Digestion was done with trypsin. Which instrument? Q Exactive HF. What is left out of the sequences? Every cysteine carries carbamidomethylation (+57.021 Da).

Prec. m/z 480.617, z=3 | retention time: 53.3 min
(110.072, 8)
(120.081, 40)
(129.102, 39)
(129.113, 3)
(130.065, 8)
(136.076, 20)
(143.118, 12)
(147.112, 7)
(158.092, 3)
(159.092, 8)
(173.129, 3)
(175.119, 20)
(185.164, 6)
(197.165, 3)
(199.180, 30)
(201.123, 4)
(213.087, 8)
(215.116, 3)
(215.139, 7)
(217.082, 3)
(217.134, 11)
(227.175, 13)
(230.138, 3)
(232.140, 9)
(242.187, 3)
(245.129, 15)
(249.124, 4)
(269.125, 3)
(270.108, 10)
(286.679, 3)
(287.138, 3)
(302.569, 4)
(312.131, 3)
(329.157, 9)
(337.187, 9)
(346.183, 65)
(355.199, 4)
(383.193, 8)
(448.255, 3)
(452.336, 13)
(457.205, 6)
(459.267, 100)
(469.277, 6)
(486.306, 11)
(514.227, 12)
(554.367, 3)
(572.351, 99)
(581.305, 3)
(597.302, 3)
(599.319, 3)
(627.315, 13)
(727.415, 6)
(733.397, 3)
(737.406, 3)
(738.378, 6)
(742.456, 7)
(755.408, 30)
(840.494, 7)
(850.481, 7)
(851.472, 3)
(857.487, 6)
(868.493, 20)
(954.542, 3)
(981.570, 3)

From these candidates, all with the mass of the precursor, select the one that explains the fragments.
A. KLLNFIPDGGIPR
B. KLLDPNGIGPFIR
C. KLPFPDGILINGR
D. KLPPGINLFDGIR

Chosen: C (KLPFPDGILINGR). Matching b and y ions: 2 for A, 2 for B, 15 for C and 2 for D.

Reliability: 99%
Peak annotations:
120.081: immonium F
129.113: immonium R
158.092: y1-NH3
175.119: y1
199.180: int(IL-CO)
213.087: int(PD)
215.116: y2-NH3
217.134: int(PF-CO)
227.175: int(IL)
230.138: y4^2
232.140: y2
242.187: b2
245.129: int(PF)
270.108: int(PDG)
286.679: y5^2
329.157: y3-NH3
346.183: y3
383.193: int(PDGI)
457.205: int(PFPD)
459.267: y4
469.277: b4-NH3
486.306: b4
514.227: int(PFPDG)
572.351: y5
627.315: int(PFPDGI)
727.415: a7
738.378: b7-NH3
742.456: y7
755.408: b7
840.494: a8
850.481: b8-H2O
851.472: b8-NH3
857.487: y8
868.493: b8
954.542: y9
981.570: b9